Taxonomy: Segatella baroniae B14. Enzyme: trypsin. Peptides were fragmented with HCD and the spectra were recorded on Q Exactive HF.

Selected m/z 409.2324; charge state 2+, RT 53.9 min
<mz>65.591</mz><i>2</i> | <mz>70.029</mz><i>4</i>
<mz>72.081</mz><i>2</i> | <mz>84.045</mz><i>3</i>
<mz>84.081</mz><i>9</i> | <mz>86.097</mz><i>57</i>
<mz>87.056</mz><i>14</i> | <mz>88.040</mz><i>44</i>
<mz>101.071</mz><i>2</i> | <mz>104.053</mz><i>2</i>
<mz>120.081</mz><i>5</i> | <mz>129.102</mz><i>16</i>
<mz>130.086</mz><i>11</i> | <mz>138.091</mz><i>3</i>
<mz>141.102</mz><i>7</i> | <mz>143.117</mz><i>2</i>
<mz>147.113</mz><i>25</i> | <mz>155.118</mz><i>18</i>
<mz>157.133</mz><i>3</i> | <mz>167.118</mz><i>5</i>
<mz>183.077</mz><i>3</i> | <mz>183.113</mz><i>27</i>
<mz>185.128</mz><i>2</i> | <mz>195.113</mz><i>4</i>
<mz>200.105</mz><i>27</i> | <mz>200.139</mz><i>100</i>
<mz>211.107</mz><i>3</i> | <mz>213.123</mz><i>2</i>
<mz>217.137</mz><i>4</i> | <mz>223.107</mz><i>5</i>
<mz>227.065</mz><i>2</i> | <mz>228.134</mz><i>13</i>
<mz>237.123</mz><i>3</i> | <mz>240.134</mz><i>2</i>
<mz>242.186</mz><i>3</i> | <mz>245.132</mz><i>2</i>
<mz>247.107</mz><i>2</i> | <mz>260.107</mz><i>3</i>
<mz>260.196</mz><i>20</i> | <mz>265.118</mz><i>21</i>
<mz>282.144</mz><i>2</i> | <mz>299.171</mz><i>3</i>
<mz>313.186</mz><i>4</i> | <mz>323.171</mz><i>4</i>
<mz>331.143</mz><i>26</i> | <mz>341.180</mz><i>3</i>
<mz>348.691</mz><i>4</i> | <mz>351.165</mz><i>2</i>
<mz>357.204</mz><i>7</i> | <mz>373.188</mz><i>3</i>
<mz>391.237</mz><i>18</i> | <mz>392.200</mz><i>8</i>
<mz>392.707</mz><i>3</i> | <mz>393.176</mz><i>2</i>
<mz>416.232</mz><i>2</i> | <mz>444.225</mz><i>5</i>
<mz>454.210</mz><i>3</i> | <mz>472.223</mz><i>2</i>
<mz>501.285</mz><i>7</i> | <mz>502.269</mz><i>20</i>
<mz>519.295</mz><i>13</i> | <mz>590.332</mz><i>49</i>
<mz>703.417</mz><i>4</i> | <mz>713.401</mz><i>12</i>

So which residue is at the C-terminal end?
Lysine (K)

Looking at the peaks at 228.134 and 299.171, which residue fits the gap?
Taking the difference yields 71.037, in agreement with alanine (A), residue mass 71.037.

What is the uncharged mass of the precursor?
Applying (m/z − 1.00728) × 2 yields 816.450 Da.

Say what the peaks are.
| m/z | ion |
|---|---|
| 147.11 | y1 +K |
| 260.20 | y2 +L |
| 391.24 | y3 +M |
| 519.30 | y4 +Q |
| 590.33 | y5 +A |
| 703.42 | y6 +L |
| 228.13 | b2 +NL |
| 299.17 | b3 +A |
| 129.10 | y1-H2O |
| 130.09 | y1-NH3 |
| 242.19 | y2-H2O |
| 501.29 | y4-H2O |
| 502.27 | y4-NH3 |
| 211.11 | b2-NH3 |
| 282.14 | b3-NH3 |
| 87.06 | a1 |
| 200.14 | a2 |
| 157.13 | int. LA-CO |
| 185.13 | int. LA |
| 200.11 | int. AQ |
| 217.14 | int. ML-CO |
| 245.13 | int. ML |
| 260.11 | int. QM |
| 313.19 | int. LAQ |
| 331.14 | int. AQM |
| 373.19 | int. QML |
| 444.23 | int. LAQM |
| 84.05 | immonium Q-NH3 |
| 84.08 | immonium K-NH3 |
| 86.10 | immonium L/I |
| 101.07 | immonium Q |
| 104.05 | immonium M |

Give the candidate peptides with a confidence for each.
1. NLAQMLK, probability 99%